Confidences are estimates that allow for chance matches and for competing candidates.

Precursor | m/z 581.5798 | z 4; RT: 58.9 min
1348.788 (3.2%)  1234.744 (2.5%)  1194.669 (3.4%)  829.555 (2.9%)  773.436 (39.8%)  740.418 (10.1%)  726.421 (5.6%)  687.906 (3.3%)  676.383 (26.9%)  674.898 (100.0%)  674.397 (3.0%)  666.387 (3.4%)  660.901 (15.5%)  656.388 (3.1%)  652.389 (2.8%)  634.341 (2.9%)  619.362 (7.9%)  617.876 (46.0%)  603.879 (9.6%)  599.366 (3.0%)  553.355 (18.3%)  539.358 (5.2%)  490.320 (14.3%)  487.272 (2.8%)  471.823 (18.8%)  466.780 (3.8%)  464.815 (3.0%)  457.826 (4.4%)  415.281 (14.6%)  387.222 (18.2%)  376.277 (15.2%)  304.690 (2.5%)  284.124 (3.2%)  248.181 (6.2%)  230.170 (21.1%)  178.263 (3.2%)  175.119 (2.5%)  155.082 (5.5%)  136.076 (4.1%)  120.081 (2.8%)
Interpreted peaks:
- 674.898: b7^2+
- 617.876: b6^2+
- 773.436: y5
- 676.383: y4
- 230.170: tag ion
- 471.823: b4^2+
- 553.355: b5^2+
- 387.222: y5^2+
- 376.277: y1
- 415.281: b3^2+
- 490.320: y2
- 740.418: b8^2+
- 619.362: y3
- 155.082: internal PG
- 136.076: imm. Y
- 666.387: b7-NH3^2+
- 284.124: internal PGE
- 1348.788: b7
- 829.555: b3
- 1234.744: b6
Shortlist: {"[+229.1629]-LK[+229.1629]EIYENMAPGENK[+229.1629]": 0.99}
Error: +1.7 ppm
Bond coverage: 11 of 13
Residues the ladder does not order: L1-E3

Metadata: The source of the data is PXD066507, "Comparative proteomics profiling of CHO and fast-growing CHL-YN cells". The sample under study is from Cricetulus griseus. Enzymatic digestion was performed using trypsin. Instrument: Orbitrap Fusion Lumos (fragmentation by HCD).